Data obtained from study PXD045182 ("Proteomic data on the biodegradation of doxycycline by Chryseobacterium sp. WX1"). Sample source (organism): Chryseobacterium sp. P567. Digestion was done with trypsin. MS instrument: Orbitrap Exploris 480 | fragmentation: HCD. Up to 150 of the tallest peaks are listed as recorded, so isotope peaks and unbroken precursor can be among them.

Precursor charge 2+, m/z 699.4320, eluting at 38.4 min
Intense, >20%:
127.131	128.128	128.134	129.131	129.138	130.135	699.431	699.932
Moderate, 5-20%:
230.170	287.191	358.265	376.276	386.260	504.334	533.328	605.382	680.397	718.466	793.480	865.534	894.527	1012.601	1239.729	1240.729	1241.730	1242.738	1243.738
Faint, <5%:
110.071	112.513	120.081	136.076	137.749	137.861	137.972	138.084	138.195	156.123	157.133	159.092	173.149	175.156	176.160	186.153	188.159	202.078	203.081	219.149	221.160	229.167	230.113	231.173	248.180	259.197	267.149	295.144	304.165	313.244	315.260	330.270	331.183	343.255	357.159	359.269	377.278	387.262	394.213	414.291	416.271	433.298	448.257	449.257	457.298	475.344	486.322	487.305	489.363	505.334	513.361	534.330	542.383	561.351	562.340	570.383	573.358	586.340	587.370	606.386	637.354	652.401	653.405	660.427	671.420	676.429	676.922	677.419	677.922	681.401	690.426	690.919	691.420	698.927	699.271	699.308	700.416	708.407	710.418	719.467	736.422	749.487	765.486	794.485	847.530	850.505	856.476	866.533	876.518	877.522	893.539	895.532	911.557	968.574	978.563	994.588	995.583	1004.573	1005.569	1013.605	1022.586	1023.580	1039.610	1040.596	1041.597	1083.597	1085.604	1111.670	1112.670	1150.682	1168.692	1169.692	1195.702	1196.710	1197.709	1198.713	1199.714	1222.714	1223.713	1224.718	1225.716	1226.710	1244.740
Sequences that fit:
1. [+229.1629]-GVFFLTQK[+229.1629] (0.99)
Mods: a TMT 6/10/11-plex tag on the N-terminus and a TMT 6/10/11-plex tag on K8; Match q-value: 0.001; Order not shown by the fragments: none
Peaks accounted for: {"120.081": "Imm-F", "127.131": "reporter ion", "128.128": "reporter ion", "128.134": "reporter ion", "129.131": "reporter ion", "129.138": "reporter ion", "130.135": "reporter ion", "230.113": "internal TQ", "230.170": "intact tag", "231.173": "intact tag isotope", "259.197": "a1", "267.149": "internal FF-CO", "287.191": "b1", "295.144": "internal FF", "358.265": "a2", "359.269": "a2 isotope", "376.276": "y1", "377.278": "y1 isotope", "386.260": "b2", "387.262": "b2 isotope", "394.213": "internal VFF", "486.322": "y2-H2O", "487.305": "y2-NH3", "504.334": "y2", "505.334": "y2 isotope", "533.328": "b3", "534.330": "b3 isotope", "587.370": "y3-H2O", "605.382": "y3", "606.386": "y3 isotope", "652.401": "a4", "653.405": "a4 isotope", "680.397": "b4", "681.401": "b4 isotope", "690.426": "precursor-H2O++", "690.919": "precursor-NH3++", "691.420": "precursor-NH3++ isotope", "699.431": "precursor++", "699.932": "precursor++ isotope", "718.466": "y4", "719.467": "y4 isotope", "765.486": "a5", "793.480": "b5", "794.485": "b5 isotope", "847.530": "y5-H2O", "865.534": "y5", "866.533": "a6", "876.518": "b6-H2O", "877.522": "b6-H2O isotope", "894.527": "b6", "895.532": "b6 isotope", "994.588": "y6-H2O", "995.583": "y6-H2O isotope", "1004.573": "b7-H2O", "1005.569": "b7-H2O isotope", "1012.601": "y6", "1013.605": "y6 isotope", "1022.586": "b7", "1111.670": "y7", "1112.670": "y7 isotope"}